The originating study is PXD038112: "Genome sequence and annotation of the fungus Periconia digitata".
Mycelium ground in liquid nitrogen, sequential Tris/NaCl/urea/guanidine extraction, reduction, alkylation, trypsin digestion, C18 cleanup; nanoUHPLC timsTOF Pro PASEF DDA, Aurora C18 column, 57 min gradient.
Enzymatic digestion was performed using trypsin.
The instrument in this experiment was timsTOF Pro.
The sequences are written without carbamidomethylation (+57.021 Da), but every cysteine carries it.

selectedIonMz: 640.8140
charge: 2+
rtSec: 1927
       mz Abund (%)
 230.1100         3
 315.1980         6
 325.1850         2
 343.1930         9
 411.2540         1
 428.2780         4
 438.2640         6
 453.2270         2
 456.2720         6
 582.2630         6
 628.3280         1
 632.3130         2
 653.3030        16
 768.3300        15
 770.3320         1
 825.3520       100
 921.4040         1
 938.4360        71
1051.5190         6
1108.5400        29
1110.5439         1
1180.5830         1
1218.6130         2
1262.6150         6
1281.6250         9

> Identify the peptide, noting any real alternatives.
TAGLLGDAEFMR (prob. 0.99)

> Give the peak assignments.
825.35 y7
938.44 y8
1108.54 y10
653.30 y5
768.33 y6
343.19 b4
1051.52 y9
438.26 b5-H2O
582.26 y4
230.11 b3
453.23 y3
325.19 b4-H2O
921.40 y8-NH3
628.33 b7

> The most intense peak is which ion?
The signal at m/z 825.3520 corresponds to y7, namely the last 7 residues (GDAEFMR), charge 1+.